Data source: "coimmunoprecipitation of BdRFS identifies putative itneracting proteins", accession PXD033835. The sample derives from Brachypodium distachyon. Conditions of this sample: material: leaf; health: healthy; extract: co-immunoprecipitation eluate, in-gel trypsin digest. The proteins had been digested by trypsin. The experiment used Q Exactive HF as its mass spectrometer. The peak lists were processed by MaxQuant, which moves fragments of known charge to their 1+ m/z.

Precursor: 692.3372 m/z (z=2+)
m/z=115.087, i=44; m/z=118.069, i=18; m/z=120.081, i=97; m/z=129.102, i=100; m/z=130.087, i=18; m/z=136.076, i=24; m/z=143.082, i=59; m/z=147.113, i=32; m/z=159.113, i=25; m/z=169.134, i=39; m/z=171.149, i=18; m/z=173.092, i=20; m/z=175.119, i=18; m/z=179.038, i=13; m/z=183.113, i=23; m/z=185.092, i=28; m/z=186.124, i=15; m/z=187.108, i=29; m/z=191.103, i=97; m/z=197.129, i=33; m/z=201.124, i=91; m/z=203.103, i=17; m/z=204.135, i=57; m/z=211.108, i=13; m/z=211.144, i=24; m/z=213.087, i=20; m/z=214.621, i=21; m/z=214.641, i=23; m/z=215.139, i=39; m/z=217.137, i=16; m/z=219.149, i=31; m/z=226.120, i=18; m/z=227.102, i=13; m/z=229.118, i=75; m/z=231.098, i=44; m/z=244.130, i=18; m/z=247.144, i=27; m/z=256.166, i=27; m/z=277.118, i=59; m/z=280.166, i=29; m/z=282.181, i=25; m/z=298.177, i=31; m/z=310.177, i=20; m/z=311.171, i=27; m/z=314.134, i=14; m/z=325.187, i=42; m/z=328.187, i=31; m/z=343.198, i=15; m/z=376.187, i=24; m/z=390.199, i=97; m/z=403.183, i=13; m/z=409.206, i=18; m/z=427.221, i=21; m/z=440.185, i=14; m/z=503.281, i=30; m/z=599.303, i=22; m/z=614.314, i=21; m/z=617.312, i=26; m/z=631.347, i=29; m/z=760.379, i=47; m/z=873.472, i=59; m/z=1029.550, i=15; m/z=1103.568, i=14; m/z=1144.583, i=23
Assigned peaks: 120.081 (imm(F)), 136.076 (imm(Y)), 173.092 (y2-H2O), 191.103 (y2), 201.124 (a2), 211.108 (b2-H2O), 229.118 (b2), 280.166 (int(PVT-H2O)), 298.177 (int(PVT)), 310.177 (b3-H2O), 328.187 (b3), 376.187 (int(VFE)), 403.183 (y4-H2O), 427.221 (int(PVTE)), 440.185 (int(FEY)), 599.303 (y6-H2O), 617.312 (y6)
Proposed sequence: EVVFEYPVTETA
How sure: 90%
Modified residues: none
Elemental formula: C64H94N12O22
Precursor mass error: -0.5 ppm
Intensity explained: 31%
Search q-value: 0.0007
From protein: 40S ribosomal protein S7 (LOC100822161, I1H6F7)
Organism: Brachypodium distachyon
Neutral mass: 1382.660 Da
Order taken from the database: E1-V2, F4-Y6, P7-E10, T11-A12